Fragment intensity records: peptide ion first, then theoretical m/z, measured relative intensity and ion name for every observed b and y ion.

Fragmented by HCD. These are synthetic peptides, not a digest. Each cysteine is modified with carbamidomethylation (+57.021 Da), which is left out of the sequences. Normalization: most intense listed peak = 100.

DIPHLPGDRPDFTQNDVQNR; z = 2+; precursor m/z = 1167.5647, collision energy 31
• 175.119 (12%) y1
• 289.162 (2%) y2
• 417.220 (3%) y3
• 463.230 (12%) b4
• 516.289 (48%) y4
• 576.314 (15%) b5
• 631.316 (3%) y5
• 745.359 (19%) y6
• 745.361 (19%) y12++
• 845.415 (9%) b8
• 852.410 (2%) b15++
• 879.911 (11%) y15++
• 936.453 (4%) y16++
• 974.465 (4%) y8
• 1001.516 (6%) b9
• 1004.983 (3%) y17++
• 1023.487 (2%) b18++
• 1053.509 (27%) y18++
• 1080.509 (2%) b19++
• 1098.569 (7%) b10
• 1110.051 (100%) y19++
• 1121.533 (36%) y9
• 1213.596 (26%) b11
• 1333.613 (8%) y11
• 1489.714 (11%) y12
• 1703.814 (3%) b15
• 1818.841 (11%) b16

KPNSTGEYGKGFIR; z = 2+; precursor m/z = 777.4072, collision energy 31
• 175.119 (13%) y1
• 226.155 (14%) b2
• 288.203 (1%) y2
• 340.198 (4%) b3
• 427.230 (4%) b4
• 492.293 (9%) y4
• 513.772 (1%) y9++
• 528.278 (3%) b5
• 564.296 (2%) y10++
• 585.299 (2%) b6
• 607.812 (5%) y11++
• 620.388 (3%) y5
• 633.809 (1%) b12++
• 664.833 (15%) y12++
• 677.409 (12%) y6
• 690.351 (1%) b13++
• 713.360 (100%) y13++
• 714.342 (8%) b7
• 840.473 (17%) y7
• 877.405 (3%) b8
• 934.427 (2%) b9
• 969.515 (5%) y8
• 1026.537 (28%) y9
• 1062.521 (3%) b10
• 1127.584 (19%) y10
• 1214.616 (28%) y11
• 1328.659 (29%) y12
• 1379.695 (4%) b13
• 1425.712 (34%) y13

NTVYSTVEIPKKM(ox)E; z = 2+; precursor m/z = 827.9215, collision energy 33
• 148.060 (11%) y1
• 216.098 (46%) b2
• 295.096 (8%) y2
• 315.166 (38%) b3
• 423.191 (13%) y3
• 478.230 (9%) b4
• 551.286 (5%) y4
• 589.310 (4%) y10++
• 648.339 (100%) y5
• 670.842 (7%) y11++
• 720.376 (7%) y12++
• 761.423 (15%) y6
• 890.465 (19%) y7
• 989.534 (12%) y8
• 1090.581 (14%) y9
• 1177.613 (24%) y10
• 1340.677 (24%) y11
• 1439.745 (6%) y12

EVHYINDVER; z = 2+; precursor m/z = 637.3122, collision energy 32
• 175.119 (16%) y1
• 229.118 (2%) b2
• 304.162 (2%) y2
• 366.177 (37%) b3
• 403.230 (18%) y3
• 518.257 (4%) y4
• 523.257 (72%) y8++
• 529.241 (8%) b4
• 572.791 (4%) y9++
• 632.300 (28%) y5
• 642.325 (2%) b5
• 745.384 (66%) y6
• 871.394 (4%) b7
• 908.447 (100%) y7
• 1045.506 (17%) y8

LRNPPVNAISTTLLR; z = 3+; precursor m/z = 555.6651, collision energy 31
• 175.119 (5%) y1
• 241.148 (3%) b4++
• 270.192 (2%) b2
• 288.203 (2%) y2
• 289.674 (5%) b5++
• 339.208 (2%) b6++
• 384.235 (9%) b3
• 396.230 (13%) b7++
• 401.287 (4%) y3
• 431.748 (33%) b8++
• 481.288 (4%) b4
• 488.290 (2%) b9++
• 502.335 (10%) y4
• 531.806 (2%) b10++
• 603.382 (20%) y5
• 641.380 (1%) y12++
• 677.409 (17%) b6
• 690.414 (100%) y6
• 791.452 (16%) b7
• 803.499 (19%) y7
• 862.489 (37%) b8
• 874.536 (9%) y8
• 975.573 (2%) b9
• 988.579 (8%) y9
• 1087.647 (1%) y10

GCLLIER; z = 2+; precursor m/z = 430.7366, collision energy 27
• 175.119 (10%) y1
• 218.059 (51%) b2
• 265.668 (1%) y4++
• 304.162 (10%) y2
• 322.211 (1%) y5++
• 331.143 (18%) b3
• 402.226 (3%) y6++
• 417.246 (37%) y3
• 444.228 (3%) b4
• 530.330 (74%) y4
• 643.414 (100%) y5

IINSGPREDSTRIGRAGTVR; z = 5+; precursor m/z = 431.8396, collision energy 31
• 175.119 (34%) y1
• 227.175 (6%) b2
• 274.187 (2%) y2
• 358.712 (3%) y7++
• 362.888 (2%) y10+++
• 375.235 (7%) y3
• 391.899 (100%) y11+++
• 415.254 (5%) y8++
• 430.241 (17%) y12+++
• 432.257 (24%) y4
• 473.255 (7%) y13+++
• 503.294 (11%) y5
• 576.647 (7%) y16+++
• 594.319 (4%) b17+++
• 605.658 (7%) y17+++
• 643.672 (14%) y18+++

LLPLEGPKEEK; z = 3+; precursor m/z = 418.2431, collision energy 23
• 147.113 (1%) y1
• 227.175 (11%) b2
• 276.155 (2%) y2
• 344.187 (1%) y6++
• 408.709 (1%) y7++
• 465.251 (2%) y8++
• 513.777 (100%) y9++
• 533.293 (1%) y4
• 570.319 (4%) y10++
• 630.346 (1%) y5
• 687.367 (2%) y6
• 816.410 (3%) y7
• 929.494 (1%) y8

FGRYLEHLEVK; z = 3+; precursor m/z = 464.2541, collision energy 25
• 147.113 (14%) y1
• 205.097 (1%) b2
• 246.181 (33%) y2
• 313.187 (17%) y5++
• 319.176 (1%) b5++
• 361.198 (1%) b3
• 375.224 (4%) y3
• 377.708 (1%) y6++
• 383.698 (4%) b6++
• 434.250 (1%) y7++
• 452.227 (39%) b7++
• 488.308 (18%) y4
• 508.769 (21%) b8++
• 515.782 (1%) y8++
• 524.262 (1%) b4
• 573.291 (100%) b9++
• 593.833 (1%) y9++
• 622.343 (10%) y10++
• 622.825 (24%) b10++
• 625.367 (10%) y5
• 637.346 (5%) b5
• 754.409 (3%) y6
• 766.388 (16%) b6
• 867.493 (1%) y7
• 903.447 (4%) b7
• 1016.531 (1%) b8
• 1145.574 (1%) b9

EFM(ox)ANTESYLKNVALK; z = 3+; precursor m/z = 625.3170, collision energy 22
• 147.113 (3%) y1
• 277.118 (4%) b2
• 424.154 (1%) b3
• 518.313 (7%) y9++
• 544.345 (1%) y5
• 582.835 (6%) y10++
• 633.359 (33%) y11++
• 690.380 (59%) y12++
• 725.899 (100%) y13++
• 799.416 (29%) y14++
• 872.951 (1%) y15++